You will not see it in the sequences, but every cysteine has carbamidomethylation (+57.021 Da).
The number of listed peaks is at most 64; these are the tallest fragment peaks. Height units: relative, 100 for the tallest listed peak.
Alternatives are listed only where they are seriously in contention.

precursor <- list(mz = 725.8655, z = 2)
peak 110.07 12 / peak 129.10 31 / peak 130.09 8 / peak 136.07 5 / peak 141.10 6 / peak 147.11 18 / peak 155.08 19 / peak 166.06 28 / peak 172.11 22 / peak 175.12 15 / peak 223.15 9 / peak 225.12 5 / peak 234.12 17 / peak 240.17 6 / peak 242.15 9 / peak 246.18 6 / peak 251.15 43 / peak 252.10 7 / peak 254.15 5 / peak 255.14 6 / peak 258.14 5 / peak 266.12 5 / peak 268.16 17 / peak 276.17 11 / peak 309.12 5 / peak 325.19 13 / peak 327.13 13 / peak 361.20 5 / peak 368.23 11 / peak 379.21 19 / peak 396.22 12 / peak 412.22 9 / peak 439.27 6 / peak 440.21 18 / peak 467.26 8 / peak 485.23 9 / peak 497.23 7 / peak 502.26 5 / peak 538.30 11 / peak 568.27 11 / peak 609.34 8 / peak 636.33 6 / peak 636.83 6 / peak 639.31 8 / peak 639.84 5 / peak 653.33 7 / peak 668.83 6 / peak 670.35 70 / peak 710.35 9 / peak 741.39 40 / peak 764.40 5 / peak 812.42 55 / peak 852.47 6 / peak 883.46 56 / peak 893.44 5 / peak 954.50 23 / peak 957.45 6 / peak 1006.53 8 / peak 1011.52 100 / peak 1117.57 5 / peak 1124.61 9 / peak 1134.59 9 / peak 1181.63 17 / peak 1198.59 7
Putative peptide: GDPGLGAAAAPAPETR
Confidence: firm
Modifications: none; Intensity explained: 62%; From protein: Ras-related protein Rab-32 (RAB32, Q13637); Organism: Homo sapiens; Observed mass: 1449.716 Da
Peak labels:
1011.52 → y11
670.35 → y6
883.46 → y9
812.42 → y8
741.39 → y7
954.50 → y10
155.08 → int PG
440.21 → b5
268.16 → int PGL
1181.63 → y13
175.12 → y1
327.13 → b4
325.19 → int PGLG
396.22 → int PGLGA
276.17 → y2
568.27 → b7
242.15 → int LGA
1124.61 → y12
412.22 → a5
485.23 → y4-NH3
710.35 → b9
639.31 → b8
467.26 → int PGLGAA
252.10 → b3-H2O
653.33 → y6-NH3
497.23 → b6
309.12 → b4-H2O
502.26 → y4
639.84 → y14^2+

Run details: Sample source (organism): Homo sapiens. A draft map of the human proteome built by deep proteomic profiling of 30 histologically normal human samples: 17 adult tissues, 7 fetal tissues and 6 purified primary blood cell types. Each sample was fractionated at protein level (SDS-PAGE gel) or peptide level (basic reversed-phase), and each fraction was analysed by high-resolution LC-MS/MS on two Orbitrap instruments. Experimental condition: clinical group: histologically normal; time: adult; material: platelets; extract: SDS-PAGE gel protein fractionation; method: gel fractionation, LTQ Orbitrap Elite; fraction: 22. Fragmented by HCD.